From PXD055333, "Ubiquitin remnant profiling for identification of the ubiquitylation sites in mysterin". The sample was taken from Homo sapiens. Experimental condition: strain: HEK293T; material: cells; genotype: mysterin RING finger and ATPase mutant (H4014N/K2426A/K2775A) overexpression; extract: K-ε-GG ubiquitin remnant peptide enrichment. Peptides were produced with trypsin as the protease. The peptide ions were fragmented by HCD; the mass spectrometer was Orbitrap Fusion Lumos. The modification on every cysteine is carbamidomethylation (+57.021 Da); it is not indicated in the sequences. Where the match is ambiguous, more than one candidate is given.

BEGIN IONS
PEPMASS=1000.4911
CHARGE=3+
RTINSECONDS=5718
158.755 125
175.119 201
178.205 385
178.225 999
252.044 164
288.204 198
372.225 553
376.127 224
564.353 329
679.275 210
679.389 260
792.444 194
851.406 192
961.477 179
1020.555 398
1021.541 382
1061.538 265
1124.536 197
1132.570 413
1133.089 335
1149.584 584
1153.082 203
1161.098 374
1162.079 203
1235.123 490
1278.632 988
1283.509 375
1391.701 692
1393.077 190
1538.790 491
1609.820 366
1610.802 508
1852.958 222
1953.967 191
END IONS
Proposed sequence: GVSCQFGPDVTK(gg)AFLEENNLDYIIR (high, 99%)
Modifications: a diglycine remnant of ubiquitin on K12; Error: +0.7 ppm; Backbone bonds with an ion: 12 of 24; Protein match: Serine/threonine-protein phosphatase 5 (PPP5C, P53041); Residues: 401-425; Taxon: Homo sapiens
Peak labels:
m/z 175.119: y1 +R
m/z 288.204: y2 +I
m/z 564.353: y4 +YI
m/z 679.389: y5 +D
m/z 1020.555: y8 +NNL
m/z 1149.584: y9 +E
m/z 1278.632: y10 +E
m/z 1391.701: y11 +L
m/z 1538.790: y12 +F
m/z 1609.820: y13 +A
m/z 1132.570: y18 2+
m/z 1161.098: y19 2+ +G
m/z 679.275: b6
m/z 376.127: internal SCQ